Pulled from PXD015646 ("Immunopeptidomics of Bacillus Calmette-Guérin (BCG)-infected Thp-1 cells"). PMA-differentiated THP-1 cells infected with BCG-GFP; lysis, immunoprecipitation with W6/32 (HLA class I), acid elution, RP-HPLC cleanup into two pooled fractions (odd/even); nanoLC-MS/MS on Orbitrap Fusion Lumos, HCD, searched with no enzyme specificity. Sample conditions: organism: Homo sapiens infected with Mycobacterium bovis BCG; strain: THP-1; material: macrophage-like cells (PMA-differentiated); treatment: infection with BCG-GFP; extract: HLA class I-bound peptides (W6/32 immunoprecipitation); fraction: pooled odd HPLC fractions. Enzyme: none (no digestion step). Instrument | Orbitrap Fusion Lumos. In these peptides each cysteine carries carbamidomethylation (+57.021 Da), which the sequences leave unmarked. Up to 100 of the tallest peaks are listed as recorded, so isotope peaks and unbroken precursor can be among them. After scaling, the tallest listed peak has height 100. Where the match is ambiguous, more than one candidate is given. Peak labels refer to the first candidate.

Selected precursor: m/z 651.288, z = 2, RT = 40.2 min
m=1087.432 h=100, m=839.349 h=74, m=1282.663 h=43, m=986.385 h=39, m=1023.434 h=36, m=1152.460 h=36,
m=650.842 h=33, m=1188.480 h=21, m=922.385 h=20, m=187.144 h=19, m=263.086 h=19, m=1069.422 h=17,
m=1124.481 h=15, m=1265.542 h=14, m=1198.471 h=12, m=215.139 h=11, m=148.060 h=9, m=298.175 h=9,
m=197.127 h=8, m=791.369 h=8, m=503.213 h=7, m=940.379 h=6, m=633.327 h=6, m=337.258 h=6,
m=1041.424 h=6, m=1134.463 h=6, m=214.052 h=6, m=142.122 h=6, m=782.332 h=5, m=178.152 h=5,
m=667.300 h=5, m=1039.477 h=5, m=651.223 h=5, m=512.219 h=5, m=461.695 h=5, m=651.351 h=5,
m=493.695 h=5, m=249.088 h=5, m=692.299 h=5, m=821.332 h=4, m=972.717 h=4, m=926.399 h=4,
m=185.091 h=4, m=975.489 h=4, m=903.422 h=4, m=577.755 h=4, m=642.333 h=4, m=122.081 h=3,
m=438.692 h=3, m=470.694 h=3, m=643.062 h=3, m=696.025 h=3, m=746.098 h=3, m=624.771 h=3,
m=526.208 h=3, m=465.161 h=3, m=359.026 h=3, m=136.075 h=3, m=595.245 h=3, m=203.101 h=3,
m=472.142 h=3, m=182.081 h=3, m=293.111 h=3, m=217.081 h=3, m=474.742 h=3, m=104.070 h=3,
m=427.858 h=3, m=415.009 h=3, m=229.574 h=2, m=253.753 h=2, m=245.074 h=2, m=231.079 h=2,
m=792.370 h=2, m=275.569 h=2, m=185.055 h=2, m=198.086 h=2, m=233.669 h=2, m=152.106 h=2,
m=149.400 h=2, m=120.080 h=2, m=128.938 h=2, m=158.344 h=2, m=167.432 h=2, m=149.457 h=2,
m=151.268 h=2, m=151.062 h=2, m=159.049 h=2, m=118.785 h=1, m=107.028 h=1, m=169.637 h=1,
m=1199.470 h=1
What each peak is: 148.060 is y1; 263.086 is y2; 667.300 is y5; 782.332 is y6; 839.349 is y7; 986.385 is y8; 493.695 is y8^2+; 1087.432 is y9; 1188.480 is y10; 215.139 is b2; 791.369 is b7; 1039.477 is b9; 577.755 is b10^2+; 245.074 is y2-18; 821.332 is y7-18; 922.385 is y8-64; 461.695 is y8-64^2+; 1023.434 is y9-64; 1069.422 is y9-18; 1124.481 is y10-64; 197.127 is b2-18; 298.175 is b3-18; 975.489 is b9-64; 187.144 is a2; 185.091 is int. TT-18; 203.101 is int. TT; 217.081 is int. TD; 231.079 is int. TM(+15.99)-18; 249.088 is int. TM(+15.99); 120.080 is immonium F; 792.370 is b7 M+1
Call: LTTM(+15.99)GDRFTDE
Estimated confidence: 99%
Chemical formula: C53H84N14O22S; Calculated monoisotopic mass: 1300.5605 Da; Share of listed intensity explained: 60%; Cleavages seen: 9 of 10; Measured neutral mass: 1300.561 Da; Residues the ladder does not order: F8-T9